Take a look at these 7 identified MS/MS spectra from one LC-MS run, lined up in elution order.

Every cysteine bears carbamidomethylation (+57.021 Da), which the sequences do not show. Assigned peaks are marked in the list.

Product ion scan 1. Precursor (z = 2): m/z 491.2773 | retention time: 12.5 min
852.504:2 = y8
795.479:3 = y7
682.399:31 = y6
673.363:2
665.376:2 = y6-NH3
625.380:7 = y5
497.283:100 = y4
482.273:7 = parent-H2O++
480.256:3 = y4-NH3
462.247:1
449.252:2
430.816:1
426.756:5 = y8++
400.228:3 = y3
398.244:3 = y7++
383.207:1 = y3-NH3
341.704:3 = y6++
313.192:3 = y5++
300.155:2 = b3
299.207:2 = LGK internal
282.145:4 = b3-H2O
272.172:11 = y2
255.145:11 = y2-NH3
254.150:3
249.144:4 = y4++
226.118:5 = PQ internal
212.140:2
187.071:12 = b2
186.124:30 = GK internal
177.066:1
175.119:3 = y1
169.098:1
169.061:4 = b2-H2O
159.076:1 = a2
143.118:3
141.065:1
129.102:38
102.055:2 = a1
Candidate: EGLGKPQPR 0.99
Explained intensity: 83%

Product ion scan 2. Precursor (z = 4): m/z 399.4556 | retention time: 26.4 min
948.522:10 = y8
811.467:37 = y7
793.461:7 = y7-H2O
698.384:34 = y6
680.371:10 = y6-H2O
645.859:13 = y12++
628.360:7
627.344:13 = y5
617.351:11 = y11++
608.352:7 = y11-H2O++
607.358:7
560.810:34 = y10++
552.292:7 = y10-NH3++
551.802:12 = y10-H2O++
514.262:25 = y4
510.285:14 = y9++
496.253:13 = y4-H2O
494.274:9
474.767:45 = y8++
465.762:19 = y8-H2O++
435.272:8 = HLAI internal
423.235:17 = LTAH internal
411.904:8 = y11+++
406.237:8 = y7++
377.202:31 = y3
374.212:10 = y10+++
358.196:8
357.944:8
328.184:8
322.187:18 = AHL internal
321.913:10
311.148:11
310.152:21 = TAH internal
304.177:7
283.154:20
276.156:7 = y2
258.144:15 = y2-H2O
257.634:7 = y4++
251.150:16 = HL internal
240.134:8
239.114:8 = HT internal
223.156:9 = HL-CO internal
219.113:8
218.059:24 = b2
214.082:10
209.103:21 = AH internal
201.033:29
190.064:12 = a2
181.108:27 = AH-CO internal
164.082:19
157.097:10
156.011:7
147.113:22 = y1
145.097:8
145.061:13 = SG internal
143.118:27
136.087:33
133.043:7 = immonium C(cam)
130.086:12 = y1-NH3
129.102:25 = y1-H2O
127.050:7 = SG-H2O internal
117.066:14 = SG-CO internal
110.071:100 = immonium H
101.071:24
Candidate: GCSGLTAHLAIHTEK 0.99
Explained intensity: 74%

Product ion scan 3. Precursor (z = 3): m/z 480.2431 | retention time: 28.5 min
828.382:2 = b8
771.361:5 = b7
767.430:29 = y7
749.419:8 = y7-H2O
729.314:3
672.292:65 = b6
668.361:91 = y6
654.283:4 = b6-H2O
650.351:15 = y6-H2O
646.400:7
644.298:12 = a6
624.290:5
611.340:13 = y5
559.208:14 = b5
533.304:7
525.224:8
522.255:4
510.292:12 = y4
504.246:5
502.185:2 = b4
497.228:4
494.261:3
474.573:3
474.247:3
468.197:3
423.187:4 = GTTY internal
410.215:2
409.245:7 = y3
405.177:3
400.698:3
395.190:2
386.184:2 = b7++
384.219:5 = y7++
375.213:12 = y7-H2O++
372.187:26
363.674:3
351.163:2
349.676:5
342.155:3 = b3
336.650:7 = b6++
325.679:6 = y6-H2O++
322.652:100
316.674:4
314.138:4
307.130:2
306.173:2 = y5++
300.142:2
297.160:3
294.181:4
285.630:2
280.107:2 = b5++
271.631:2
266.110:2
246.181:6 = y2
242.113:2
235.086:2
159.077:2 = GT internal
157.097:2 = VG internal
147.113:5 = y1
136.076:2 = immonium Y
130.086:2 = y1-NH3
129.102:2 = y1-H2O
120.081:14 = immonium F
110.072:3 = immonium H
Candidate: FGHCGIVGTTYVK 0.99
Explained intensity: 61%

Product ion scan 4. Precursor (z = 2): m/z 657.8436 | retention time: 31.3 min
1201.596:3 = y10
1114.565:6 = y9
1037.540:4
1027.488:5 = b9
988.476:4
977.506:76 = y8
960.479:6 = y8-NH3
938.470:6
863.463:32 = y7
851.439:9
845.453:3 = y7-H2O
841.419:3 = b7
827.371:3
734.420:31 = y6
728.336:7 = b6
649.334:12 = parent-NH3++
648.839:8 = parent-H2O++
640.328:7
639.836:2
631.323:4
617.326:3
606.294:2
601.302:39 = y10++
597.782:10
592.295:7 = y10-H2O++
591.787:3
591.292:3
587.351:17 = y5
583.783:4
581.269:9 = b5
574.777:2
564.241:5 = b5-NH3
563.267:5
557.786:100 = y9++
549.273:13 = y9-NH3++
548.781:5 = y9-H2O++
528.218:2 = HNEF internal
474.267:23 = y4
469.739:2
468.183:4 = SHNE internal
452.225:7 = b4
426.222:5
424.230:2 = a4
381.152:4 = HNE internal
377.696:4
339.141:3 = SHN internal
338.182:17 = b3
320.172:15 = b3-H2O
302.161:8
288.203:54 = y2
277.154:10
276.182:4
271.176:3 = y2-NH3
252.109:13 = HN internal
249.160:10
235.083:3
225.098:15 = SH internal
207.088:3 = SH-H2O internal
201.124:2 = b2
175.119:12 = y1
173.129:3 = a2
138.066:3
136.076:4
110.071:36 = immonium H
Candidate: LSHNEFIGEIR 0.99
Explained intensity: 83%
Probable co-eluting peptide: LYVSPHDVDIR, 2+, precursor 657.35. Ions: b2 (277.15), y5 (617.33), y7 (851.44), y8 (938.47), y9 (1037.54)

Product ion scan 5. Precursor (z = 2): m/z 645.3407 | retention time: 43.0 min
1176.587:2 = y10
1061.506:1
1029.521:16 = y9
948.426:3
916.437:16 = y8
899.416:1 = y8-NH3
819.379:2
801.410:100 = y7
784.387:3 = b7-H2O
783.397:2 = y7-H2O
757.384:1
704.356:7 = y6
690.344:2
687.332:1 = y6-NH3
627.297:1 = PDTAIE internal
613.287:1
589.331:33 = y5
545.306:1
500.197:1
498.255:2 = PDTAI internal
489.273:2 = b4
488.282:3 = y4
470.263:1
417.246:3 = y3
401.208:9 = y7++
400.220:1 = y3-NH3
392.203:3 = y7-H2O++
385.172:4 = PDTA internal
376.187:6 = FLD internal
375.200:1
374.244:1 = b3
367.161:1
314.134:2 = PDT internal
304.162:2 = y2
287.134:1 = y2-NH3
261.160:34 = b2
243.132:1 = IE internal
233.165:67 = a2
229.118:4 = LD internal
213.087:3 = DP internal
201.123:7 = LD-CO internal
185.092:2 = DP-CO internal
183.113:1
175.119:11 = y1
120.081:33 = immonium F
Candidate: LFLDPDTAIER 0.99
Explained intensity: 96%

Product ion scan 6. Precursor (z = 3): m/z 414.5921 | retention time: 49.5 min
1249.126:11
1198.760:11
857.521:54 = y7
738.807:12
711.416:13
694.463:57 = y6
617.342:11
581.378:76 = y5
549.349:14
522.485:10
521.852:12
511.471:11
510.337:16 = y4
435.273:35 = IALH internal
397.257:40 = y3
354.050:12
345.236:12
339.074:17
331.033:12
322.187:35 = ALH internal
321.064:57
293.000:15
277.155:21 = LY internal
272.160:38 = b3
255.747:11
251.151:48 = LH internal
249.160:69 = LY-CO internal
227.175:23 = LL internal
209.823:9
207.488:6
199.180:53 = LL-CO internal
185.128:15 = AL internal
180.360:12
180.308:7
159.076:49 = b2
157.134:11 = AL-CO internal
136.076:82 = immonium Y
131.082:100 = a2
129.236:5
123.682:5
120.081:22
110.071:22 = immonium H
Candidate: SALLYIALHLK 0.99
Explained intensity: 73%

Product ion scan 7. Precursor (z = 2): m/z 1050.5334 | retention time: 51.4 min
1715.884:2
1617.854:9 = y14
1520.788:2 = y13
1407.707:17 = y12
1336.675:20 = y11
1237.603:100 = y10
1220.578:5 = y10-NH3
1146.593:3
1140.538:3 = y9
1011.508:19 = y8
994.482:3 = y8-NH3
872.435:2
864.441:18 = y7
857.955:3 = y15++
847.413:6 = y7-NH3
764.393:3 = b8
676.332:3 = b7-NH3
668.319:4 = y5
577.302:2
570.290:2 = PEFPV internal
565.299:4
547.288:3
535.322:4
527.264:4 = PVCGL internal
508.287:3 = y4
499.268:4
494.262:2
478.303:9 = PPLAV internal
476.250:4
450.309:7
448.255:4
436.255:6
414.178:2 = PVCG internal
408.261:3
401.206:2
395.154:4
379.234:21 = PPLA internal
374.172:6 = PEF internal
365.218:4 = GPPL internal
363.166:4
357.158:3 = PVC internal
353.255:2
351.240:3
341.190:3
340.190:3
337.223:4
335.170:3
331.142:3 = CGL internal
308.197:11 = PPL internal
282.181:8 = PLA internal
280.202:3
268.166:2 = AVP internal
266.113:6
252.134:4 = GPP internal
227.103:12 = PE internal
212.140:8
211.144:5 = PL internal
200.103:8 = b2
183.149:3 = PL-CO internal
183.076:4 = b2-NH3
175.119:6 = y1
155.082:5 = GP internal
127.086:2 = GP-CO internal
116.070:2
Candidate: AQEGPPLAVPEFPVCGLYR 0.99
Explained intensity: 78%

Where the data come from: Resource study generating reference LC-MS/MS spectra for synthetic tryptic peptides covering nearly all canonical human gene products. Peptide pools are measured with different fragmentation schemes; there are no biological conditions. Recorded for this sample: run type: standard. Fragmented by HCD. Origin: chemical peptide synthesis.